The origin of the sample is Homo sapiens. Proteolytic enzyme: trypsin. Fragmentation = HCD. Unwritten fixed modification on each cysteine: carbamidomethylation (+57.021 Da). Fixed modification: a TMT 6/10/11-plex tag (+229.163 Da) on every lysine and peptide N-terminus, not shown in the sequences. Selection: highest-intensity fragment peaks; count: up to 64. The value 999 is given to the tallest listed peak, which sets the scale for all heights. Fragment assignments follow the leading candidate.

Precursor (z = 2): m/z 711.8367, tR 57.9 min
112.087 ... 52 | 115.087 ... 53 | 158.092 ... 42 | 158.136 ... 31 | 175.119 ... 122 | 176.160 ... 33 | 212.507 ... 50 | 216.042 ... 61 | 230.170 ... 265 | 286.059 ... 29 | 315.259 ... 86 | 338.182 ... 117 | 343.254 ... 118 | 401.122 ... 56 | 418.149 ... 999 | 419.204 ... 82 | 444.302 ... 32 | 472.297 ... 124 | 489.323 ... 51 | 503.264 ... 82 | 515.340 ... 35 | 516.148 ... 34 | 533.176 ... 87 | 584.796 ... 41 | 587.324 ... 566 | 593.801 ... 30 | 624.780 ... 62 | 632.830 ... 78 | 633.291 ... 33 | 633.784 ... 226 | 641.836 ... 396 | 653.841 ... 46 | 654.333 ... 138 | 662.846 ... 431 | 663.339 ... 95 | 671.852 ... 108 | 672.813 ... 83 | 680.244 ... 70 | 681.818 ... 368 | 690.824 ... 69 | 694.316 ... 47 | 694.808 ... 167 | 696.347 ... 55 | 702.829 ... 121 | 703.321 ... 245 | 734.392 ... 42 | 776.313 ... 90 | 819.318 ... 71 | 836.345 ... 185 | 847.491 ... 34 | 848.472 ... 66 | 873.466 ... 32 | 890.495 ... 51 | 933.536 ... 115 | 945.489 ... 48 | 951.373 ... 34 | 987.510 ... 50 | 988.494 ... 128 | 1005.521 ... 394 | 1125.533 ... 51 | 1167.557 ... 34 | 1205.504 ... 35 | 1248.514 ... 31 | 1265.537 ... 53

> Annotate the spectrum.
- 175.119: y1 +R
- 418.149: y2 +Y[Phospho]
- 533.176: y3 +D
- 836.345: y5 +FR
- 951.373: y6 +D
- 343.254: b1 +L
- 472.297: b2 +E
- 587.324: b3 +D
- 734.392: b4 +F
- 890.495: b5 +R
- 1005.521: b6 +D
- 503.264: b6(2+)
- 624.780: b7(2+) +Y[Phospho]
- 158.092: y1-NH3
- 401.122: y2-NH3
- 516.148: y3-NH3
- 819.318: y5-NH3
- 873.466: b5-NH3
- 987.510: b6-H2O
- 988.494: b6-NH3
- 315.259: a1
- 444.302: a2
- 662.846: precursor-H3PO4(2+)
- 702.829: precursor-H2O(2+)
- 703.321: precursor-NH3(2+)
- 419.204: internal DFR
- 112.087: imm(R-NH3)
- 216.042: imm(Y(ph))
- 230.170: whole tag

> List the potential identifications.
LEDFRDY[Phospho]R
Reliability: 0.99

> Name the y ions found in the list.
y1, y2, y3, y5 and y6.

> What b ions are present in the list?
b1, b2, b3, b4, b5, b6 and b7.

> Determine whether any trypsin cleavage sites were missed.
Uncut after R5; total 1.

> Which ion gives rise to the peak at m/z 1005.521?
The peak at m/z 1005.521 comes from b6, that is, the first 6 residues (LEDFRD), charge 1+.